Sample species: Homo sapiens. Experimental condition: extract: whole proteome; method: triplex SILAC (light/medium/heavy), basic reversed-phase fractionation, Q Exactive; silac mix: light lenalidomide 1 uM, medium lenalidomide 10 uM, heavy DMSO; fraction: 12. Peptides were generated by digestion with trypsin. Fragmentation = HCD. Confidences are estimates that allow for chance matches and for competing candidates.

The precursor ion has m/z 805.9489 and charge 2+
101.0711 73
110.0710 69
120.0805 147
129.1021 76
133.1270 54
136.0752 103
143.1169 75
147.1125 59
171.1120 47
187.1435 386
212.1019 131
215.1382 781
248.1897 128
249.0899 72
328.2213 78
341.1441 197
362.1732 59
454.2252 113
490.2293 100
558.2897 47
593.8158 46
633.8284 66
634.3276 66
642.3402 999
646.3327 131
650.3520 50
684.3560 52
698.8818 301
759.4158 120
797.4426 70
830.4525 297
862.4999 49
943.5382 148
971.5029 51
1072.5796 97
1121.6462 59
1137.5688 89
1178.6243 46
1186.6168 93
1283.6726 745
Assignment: TLLPNEIAIRPMDK (99%)
Chemical formula: C71H123N19O21S
Theoretical neutral mass: 1609.8862 Da
Intensity explained: 80%
Cleavages seen: 10 of 13
Protein match: Outer kinetochore KNL1 complex subunit KNL1 (KNL1, Q8NG31)
Residues: 1166-1179
Protein's organism: Homo sapiens
Measured neutral mass: 1609.883 Da
Peak identities: 129.1021 (y1-H2O), 147.1125 (y1), 187.1435 (a2), 212.1019 (int. PN), 215.1382 (b2), 328.2213 (b3), 341.1441 (int. PNE), 454.2252 (int. LPNE), 490.2293 (y4), 593.8158 (y10^2), 633.8284 (y11-NH3^2), 634.3276 (y11-NH3^2+i), 642.3402 (y11^2), 646.3327 (y5), 650.3520 (b6-H2O), 698.8818 (y12^2), 759.4158 (y6), 830.4525 (y7), 943.5382 (y8), 1072.5796 (y9), 1186.6168 (y10), 1283.6726 (y11)